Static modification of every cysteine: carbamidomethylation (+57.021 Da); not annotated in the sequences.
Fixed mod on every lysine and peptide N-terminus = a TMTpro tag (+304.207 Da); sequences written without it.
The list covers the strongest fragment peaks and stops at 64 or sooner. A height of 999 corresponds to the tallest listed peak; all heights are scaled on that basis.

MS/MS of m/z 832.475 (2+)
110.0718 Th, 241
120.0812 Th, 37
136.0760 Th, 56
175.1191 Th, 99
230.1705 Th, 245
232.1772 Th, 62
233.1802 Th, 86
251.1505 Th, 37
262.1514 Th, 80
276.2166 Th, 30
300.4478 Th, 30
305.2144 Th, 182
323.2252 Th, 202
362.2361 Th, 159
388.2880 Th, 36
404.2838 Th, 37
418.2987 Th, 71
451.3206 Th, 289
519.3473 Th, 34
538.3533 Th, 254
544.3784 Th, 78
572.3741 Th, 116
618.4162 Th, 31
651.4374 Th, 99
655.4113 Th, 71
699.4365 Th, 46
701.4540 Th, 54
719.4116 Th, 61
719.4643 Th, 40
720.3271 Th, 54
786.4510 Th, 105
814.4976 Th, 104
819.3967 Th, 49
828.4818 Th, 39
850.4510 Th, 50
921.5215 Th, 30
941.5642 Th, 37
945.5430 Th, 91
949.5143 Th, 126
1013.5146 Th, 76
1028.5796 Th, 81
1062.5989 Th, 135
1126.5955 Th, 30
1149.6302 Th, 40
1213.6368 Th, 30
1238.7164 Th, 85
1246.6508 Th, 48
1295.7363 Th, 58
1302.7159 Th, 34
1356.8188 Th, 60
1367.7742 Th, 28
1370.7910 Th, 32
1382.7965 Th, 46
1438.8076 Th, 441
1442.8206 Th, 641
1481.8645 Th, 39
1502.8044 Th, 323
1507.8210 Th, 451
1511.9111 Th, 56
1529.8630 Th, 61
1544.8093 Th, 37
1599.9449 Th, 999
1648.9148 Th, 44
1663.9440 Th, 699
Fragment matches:
y1 451.3206
y2 538.3533
y3 651.4374
y4 814.4976
y5 945.5430
y8 1302.7159
b1 362.2361
b3 572.3741
b4 719.4116
b5 850.4510
b6 1013.5146
b7 1126.5955
b8 1213.6368
y6-CH4SO 1028.5796
y8-CH4SO 1238.7164
b4-CH4SO 655.4113
b5-CH4SO 786.4510
b6-CH4SO 949.5143
b7-CH4SO 1062.5989
b8-CH4SO 1149.6302
a3 544.3784
precursor 1663.9440
immonium Y 136.0760
tag ion 305.2144
Proposed peptide: GPLM[Oxidation]MYISK
Probability correct: 99%
Mods: oxidation on M4
Chemical formula: C63[13C]14H128N12[15N]4O19S2
Calculated mass: 1662.9334 Da
Cleavages seen: 7 of 8
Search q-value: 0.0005
Taxon: Homo sapiens

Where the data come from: Biological source: Homo sapiens. The proteins were cleaved with trypsin. Instrument of acquisition: Q Exactive HF-X. Fragments with a clear isotope pattern were recalculated as singly charged ions.